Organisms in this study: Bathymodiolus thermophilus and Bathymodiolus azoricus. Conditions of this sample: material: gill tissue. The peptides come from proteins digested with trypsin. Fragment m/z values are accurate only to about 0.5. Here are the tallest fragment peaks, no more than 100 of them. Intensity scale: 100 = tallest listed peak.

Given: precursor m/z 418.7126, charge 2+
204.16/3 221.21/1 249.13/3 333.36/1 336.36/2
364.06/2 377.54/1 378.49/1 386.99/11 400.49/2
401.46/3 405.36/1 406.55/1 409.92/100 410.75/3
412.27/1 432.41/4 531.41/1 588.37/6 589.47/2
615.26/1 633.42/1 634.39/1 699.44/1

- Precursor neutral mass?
  835.411 Da, found by subtracting 1.00728 from the m/z and multiplying the difference by 2.

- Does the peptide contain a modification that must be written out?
  Yes. What should be reported: oxidation on M1.

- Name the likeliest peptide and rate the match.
  #1 M(ox)TGVVEGK: 0.99

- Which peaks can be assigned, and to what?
  204.16 y2
249.13 b2
386.99 b4-H2O
409.92 parent-H2O(2+)
432.41 y4
588.37 y6
589.47 y6 isotope

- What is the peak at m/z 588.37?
  The ion at m/z 588.37 is y6, corresponding to the last 6 residues (GVVEGK), charge 1+.

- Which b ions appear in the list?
  b2.